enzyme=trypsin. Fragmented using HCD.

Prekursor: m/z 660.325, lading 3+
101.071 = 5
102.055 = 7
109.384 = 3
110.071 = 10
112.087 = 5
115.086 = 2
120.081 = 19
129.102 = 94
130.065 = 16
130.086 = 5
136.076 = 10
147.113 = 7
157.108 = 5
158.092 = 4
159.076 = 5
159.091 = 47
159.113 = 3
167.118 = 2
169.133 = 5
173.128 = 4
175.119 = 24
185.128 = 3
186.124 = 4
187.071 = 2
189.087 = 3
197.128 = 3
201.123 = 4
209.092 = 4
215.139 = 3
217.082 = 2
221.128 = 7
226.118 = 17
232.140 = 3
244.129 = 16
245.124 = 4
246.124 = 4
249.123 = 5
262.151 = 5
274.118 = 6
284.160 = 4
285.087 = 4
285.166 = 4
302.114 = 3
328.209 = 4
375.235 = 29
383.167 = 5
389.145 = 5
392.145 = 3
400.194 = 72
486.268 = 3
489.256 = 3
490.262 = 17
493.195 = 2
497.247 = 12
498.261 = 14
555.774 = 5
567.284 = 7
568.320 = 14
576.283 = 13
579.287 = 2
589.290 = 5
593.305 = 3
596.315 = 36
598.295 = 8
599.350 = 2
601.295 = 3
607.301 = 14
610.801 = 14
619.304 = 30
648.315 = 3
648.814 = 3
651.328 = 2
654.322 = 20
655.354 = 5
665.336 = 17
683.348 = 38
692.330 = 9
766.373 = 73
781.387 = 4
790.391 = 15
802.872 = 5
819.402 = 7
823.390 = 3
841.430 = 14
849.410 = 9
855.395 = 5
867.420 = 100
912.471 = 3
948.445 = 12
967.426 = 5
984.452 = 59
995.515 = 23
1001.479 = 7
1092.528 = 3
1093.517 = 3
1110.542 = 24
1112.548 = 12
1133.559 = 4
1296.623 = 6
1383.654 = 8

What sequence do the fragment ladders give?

Charge 3+ and m/z 660.325 put the neutral mass of the precursor at 1977.953 Da.

y ladder, read from the C-terminal end, beginning with water plus a proton (19.018):
y1 175.119: +156.101 = R
y2 262.151: +87.032 = S
y3 375.235: +113.084 = L/I
y4 490.262: +115.027 = D
y5 619.304: +129.042 = E
y6 766.373: +147.069 = F
y7 867.420: +101.047 = T
y8 995.515: +128.095 = K
y9 1110.542: +115.027 = D
y10 1296.623: +186.081 = W
y11 1383.654: +87.031 = S
Delta (MH+ - last y): 595.31 = a gap (residues unknown)

b-ion ladder, read starting at the N-terminus, from a single proton (1.007):
b2 285.166: +284.159 = a gap that could be Q + R
b3 400.194: +115.028 = D
b4 497.247: +97.053 = P
b5 596.315: +99.068 = V
b6 683.348: +87.033 = S
b8 984.452: +301.104 = a gap that could be D + W
b9 1112.548: +128.096 = K

Sequence with mass gaps: [284.159]DPVSWDKTFEDLSR. Each L may be isoleucine.

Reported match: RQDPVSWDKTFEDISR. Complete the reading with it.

Gap 284.159 -> RQ (284.160)
Peptide mass: 1977.954 Da (calculated).

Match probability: 99%
Fragment ions:
- y7, 867.420
- y6, 766.373
- b3, 400.194
- b8, 984.452
- immonium W, 159.091
- b6, 683.348
- b5, 596.315
- y5, 619.304
- y3, 375.235
- y1, 175.119
- y9, 1110.542
- y8, 995.515
- prec-H2O³⁺, 654.322
- immonium F, 120.081
- y4, 490.262
- b6-H2O, 665.336
- DK internal, 244.129
- y13²⁺, 790.391
- y8²⁺, 498.261
- a5, 568.320
- b10²⁺, 607.301
- b9, 1112.548
- b4, 497.247
- y11²⁺, 692.330
- y7-H2O, 849.410
- y11, 1383.654
- b10-H2O²⁺, 598.295
- TF-CO internal, 221.128
- immonium E, 102.055
- SW internal, 274.118
- y10, 1296.623
- immonium Q, 101.071
- b13²⁺, 802.872
- TF internal, 249.123
- b3-NH3, 383.167
- SWD internal, 389.145
- b8-NH3, 967.426
- immonium R-NH3, 112.087
- PV-CO internal, 169.133
- y2, 262.151
- a6, 655.354
- y9²⁺, 555.774
- y1-H2O, 157.108
- b2, 285.166
- SW-CO internal, 246.124
- y2-NH3, 245.124
- IS-CO internal, 173.128
- y1-NH3, 158.092
- PVS internal, 284.160
- y13-H2O²⁺, 781.387
- IS internal, 201.123
- y10²⁺, 648.814
- y8-H2O²⁺, 489.256
- WD internal, 302.114
- PV internal, 197.128
- y5-H2O, 601.295
- y9-H2O, 1092.528
- FED internal, 392.145
- y9-NH3, 1093.517
- b5-NH3, 579.287
- TFED internal, 493.195